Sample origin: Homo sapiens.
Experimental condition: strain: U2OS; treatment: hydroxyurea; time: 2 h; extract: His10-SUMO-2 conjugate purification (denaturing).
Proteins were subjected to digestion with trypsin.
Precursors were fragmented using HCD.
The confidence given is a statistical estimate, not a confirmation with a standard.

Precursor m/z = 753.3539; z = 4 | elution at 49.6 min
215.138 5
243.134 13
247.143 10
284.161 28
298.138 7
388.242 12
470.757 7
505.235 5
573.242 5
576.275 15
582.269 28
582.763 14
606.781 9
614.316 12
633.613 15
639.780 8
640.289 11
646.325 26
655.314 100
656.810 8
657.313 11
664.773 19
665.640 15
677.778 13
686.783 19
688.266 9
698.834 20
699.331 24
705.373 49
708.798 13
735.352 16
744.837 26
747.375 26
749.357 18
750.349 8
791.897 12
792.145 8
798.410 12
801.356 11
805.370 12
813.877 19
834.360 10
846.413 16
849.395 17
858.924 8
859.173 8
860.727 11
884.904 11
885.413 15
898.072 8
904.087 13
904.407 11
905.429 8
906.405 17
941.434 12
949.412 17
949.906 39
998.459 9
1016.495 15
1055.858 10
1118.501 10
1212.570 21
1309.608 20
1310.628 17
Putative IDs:
1) STLESEKPGSPEAAETSPPSNIIDHC[Carbamidomethyl]EK - 0.99
Modified residues: carbamidomethylation on C26
Theoretical neutral mass: 3009.3873 Da
Precursor error: -0.3 ppm
Explained intensity: 41%
Bonds covered: 14 of 27
Taxon: Homo sapiens
Neutral mass: 3009.386 Da
Stretches of unproven order: S1-T2, L3-E4, S5-K7, P8-S10, P11-E12, P19-I22, H25-K28
Explained peaks: b3-H2O 284.16 | PEA internal 298.14 | y4 573.24 | y10^2+ 606.78 | y11^2+ 655.31 | b13^2+ 657.31 | y18^3+ 665.64 | y5 688.27 | y12^2+ 698.83 | y12^2+ isotope 699.33 | y13^2+ 749.36 | y6 801.36 | y14-NH3^2+ 805.37 | y14^2+ 813.88 | y15^2+ 849.40 | y24^3+ 860.73 | y16^2+ 884.90 | y16^2+ isotope 885.41 | y26^3+ 941.43 | b10 1016.50 | y21^2+ 1118.50 | y10 1212.57 | y11 1309.61